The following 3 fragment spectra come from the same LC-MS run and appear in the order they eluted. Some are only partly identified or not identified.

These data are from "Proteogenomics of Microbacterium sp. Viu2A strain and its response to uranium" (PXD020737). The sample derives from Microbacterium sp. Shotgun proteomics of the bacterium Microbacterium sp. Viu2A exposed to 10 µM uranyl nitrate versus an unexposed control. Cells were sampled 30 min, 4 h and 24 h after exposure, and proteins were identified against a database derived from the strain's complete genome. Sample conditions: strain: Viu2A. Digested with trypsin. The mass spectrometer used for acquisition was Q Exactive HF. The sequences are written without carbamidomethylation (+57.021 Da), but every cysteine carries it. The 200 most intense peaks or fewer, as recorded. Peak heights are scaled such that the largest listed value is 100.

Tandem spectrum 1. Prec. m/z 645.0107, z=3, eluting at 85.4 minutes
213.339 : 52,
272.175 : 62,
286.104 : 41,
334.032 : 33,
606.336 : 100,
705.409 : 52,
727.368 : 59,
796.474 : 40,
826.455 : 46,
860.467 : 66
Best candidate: RADEVVGVSESVVGFVQR
P(correct): 60%
Runners-up: something unlisted (confidence 40%)
Precursor neutral mass: 1932.010 Da
Fragment assignments: 606.336 is y5, 705.409 is y6, 727.368 is b7, 826.455 is b8

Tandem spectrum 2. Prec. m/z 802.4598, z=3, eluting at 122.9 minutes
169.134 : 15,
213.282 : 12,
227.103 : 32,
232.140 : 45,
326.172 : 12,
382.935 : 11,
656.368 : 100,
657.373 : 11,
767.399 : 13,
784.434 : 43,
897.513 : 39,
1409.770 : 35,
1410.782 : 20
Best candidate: VPEVLRPYLGGLDVIQPLVDGR
P(correct): 90%
Runners-up: n/a
Elemental formula: C110H181N29O31
Intensity explained: 94%
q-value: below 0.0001
Precursor neutral mass: 2404.358 Da
Fragment assignments: 169.134 is a2, 227.103 is PE internal, 232.140 is y2, 326.172 is b3, 656.368 is y6, 657.373 is y6 isotope, 767.399 is y7-NH3, 784.434 is y7, 897.513 is y8, 1409.770 is b13, 1410.782 is b13 isotope

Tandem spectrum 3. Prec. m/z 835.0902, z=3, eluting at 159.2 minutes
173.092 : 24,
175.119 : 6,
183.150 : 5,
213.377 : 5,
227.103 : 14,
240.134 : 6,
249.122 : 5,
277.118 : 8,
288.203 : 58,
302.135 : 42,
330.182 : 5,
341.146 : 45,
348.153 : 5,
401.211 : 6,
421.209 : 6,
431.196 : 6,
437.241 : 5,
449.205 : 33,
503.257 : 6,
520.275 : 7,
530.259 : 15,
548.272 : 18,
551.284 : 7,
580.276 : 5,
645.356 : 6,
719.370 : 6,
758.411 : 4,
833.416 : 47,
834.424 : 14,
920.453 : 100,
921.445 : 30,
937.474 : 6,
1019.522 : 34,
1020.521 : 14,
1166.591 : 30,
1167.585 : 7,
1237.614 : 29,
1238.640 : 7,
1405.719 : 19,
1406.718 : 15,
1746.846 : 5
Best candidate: TAEFVPLPENPAAFVSGMLEDLR
P(correct): 99%
Runners-up: n/a
Elemental formula: C113H175N27O35S
Intensity explained: 89%
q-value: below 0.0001
Precursor neutral mass: 2502.249 Da
Fragment assignments: 173.092 is b2, 175.119 is y1, 227.103 is PE internal, 240.134 is PAA internal, 249.122 is EF-CO internal, 277.118 is EF internal, 288.203 is y2, 302.135 is b3, 341.146 is PEN internal, 348.153 is AEF internal, 421.209 is a4, 431.196 is b4-H2O, 437.241 is PLPE internal, 449.205 is b4, 520.275 is a5, 530.259 is b5-H2O, 548.272 is b5, 551.284 is PLPEN internal, 580.276 is PENPAA internal, 645.356 is y5, 758.411 is b7, 833.416 is y7, 834.424 is y7 isotope, 920.453 is y8, 1019.522 is y9, 1020.521 is y9 isotope, 1166.591 is y10, 1167.585 is y10 isotope, 1237.614 is y11, 1405.719 is y13, 1406.718 is y13 isotope